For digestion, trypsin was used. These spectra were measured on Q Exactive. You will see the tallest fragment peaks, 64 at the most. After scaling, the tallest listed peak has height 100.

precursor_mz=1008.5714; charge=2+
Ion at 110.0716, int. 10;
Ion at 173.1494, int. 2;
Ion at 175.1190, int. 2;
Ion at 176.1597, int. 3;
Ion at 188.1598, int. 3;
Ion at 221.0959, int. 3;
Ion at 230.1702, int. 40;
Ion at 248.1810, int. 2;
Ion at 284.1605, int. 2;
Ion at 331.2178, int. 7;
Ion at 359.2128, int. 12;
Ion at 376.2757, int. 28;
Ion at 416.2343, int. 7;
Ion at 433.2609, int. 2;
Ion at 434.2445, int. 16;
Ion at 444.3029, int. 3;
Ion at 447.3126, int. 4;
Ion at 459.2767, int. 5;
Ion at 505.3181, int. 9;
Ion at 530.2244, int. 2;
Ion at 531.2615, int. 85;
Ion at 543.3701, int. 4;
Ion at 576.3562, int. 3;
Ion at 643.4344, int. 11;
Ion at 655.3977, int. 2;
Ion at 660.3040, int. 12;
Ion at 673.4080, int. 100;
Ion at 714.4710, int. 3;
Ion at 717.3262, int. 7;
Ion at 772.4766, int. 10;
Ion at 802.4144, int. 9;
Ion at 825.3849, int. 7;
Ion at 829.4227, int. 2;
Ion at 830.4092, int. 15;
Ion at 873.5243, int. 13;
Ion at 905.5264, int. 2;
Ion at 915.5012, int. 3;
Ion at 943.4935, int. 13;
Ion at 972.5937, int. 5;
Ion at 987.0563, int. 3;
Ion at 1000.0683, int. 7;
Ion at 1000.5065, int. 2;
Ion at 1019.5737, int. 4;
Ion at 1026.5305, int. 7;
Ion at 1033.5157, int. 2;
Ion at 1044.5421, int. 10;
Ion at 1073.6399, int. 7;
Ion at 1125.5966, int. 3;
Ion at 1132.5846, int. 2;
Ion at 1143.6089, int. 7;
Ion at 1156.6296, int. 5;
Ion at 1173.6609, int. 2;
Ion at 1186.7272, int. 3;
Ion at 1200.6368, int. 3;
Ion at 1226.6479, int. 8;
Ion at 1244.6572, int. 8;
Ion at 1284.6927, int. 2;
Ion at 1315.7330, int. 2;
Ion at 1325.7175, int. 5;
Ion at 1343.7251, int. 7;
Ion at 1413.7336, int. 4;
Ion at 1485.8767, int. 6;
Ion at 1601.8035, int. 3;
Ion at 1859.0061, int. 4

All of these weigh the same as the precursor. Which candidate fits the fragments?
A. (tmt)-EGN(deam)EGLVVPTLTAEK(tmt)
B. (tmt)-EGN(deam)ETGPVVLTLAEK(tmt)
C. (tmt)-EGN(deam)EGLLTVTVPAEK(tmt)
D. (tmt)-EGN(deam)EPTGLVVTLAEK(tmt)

C. Match counts for b and y ions: 13 for A, 9 for B, 21 for C and 9 for D.

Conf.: secure, 99%
Explained peaks: intact tag (230.17), a1 (331.22), b1 (359.21), y1 (376.28), b2 (416.23), y2 (505.32), b3 (531.26), y3 (576.36), y4-H2O (655.40), b4 (660.30), y4 (673.41), b5 (717.33), y5 (772.48), a6 (802.41), b6 (830.41), y6 (873.52), a7 (915.50), b7 (943.49), y7 (972.59), b8-H2O (1026.53), b8 (1044.54), y8 (1073.64), b9-H2O (1125.60), b9 (1143.61), y9 (1186.73), b10-H2O (1226.65), b10 (1244.66), a11 (1315.73), b11-H2O (1325.72), b11 (1343.73), y12 (1485.88)